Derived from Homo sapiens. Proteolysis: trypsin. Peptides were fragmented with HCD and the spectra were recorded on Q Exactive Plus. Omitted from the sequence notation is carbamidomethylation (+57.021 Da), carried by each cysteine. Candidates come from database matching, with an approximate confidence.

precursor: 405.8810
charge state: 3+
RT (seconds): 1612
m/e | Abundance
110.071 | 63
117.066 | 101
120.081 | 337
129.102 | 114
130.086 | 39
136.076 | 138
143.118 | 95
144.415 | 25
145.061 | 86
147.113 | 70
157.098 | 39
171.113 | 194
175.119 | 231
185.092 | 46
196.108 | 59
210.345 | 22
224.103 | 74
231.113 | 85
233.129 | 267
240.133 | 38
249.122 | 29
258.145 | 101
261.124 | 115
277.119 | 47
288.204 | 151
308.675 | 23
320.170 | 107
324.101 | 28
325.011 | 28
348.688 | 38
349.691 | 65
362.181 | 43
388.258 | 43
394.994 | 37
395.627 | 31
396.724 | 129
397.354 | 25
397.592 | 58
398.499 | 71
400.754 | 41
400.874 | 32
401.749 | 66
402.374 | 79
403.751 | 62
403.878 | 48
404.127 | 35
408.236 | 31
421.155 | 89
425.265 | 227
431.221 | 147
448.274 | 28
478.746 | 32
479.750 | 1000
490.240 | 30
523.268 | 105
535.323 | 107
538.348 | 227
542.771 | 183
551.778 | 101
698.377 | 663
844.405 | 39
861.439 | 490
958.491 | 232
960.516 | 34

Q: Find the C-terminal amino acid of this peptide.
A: Arginine (R)

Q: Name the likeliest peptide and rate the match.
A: IGSPYCLHLR [almost certain]

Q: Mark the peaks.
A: imm(H) at 110.071 | internal-GS-CO at 117.066 | imm(Y) at 136.076 | a_2 at 143.118 | internal-GS at 145.061 | internal-SP-CO at 157.098 | b_2 at 171.113 | y_1 at 175.119 | internal-SP at 185.092 | internal-PY-CO at 233.129 | b_3-H2O at 240.133 | b_3 at 258.145 | internal-PY at 261.124 | y_2 at 288.204 | y_7+++ at 320.170 | internal-YC at 324.101 | y_5++ at 349.691 | y_3-NH3 at 408.236 | internal-PYC at 421.155 | y_3 at 425.265 | y_6++ at 431.221 | y_7++ at 479.750 | y_8++ at 523.268 | y_4 at 538.348 | y_9-H2O++ at 542.771 | y_9++ at 551.778 | y_5 at 698.377 | y_6-NH3 at 844.405 | y_6 at 861.439 | y_7 at 958.491